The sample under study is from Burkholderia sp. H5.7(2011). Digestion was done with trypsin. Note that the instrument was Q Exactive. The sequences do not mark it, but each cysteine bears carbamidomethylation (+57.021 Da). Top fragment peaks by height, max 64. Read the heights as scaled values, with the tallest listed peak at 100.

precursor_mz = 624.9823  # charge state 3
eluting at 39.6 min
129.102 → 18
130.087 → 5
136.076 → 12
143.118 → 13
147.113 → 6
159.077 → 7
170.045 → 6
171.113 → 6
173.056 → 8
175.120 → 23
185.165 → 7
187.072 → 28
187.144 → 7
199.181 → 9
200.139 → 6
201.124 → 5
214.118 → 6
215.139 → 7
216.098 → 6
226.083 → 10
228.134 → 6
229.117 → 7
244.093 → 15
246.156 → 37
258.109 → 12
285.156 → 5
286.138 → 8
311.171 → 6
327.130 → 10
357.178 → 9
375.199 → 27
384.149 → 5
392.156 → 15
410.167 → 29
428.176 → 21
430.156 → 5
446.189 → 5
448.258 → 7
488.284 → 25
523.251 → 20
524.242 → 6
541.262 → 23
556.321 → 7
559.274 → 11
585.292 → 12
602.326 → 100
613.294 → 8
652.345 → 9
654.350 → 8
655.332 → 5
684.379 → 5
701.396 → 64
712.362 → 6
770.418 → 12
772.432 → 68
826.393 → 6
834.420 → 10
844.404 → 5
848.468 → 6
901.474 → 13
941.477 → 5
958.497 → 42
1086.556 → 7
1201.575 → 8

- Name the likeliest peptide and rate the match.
  ENTTIIDGAGEAVNIEAR
Posterior probability: 0.99
Also possible: n/a

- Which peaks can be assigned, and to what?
  602.33 -> y5, 772.43 -> y7, 701.40 -> y6, 958.50 -> y9, 246.16 -> y2, 187.07 -> internal GE, 375.20 -> y3, 488.28 -> y4, 541.26 -> b5-H2O, 175.12 -> y1, 428.18 -> b4-H2O, 244.09 -> b2, 901.47 -> y8, 143.12 -> internal AV-CO, 258.11 -> internal AGE, 559.27 -> b5, 226.08 -> b2-H2O, 327.13 -> b3-H2O, 357.18 -> internal NIE, 654.35 -> b6-H2O, 286.14 -> internal IDG, 1201.58 -> y12, 173.06 -> internal DG, 1086.56 -> y11, 159.08 -> internal GE-CO, 187.14 -> internal TI-CO, 229.12 -> internal ID, 215.14 -> internal TI, 200.14 -> internal NI-CO, 171.11 -> internal AV, 216.10 -> a2, 214.12 -> internal VN, 228.13 -> internal NI, 826.39 -> b8-H2O, 446.19 -> b4, 201.12 -> internal ID-CO, 655.33 -> b6-NH3, 285.16 -> internal AVN, 941.48 -> y9-NH3, 844.40 -> b8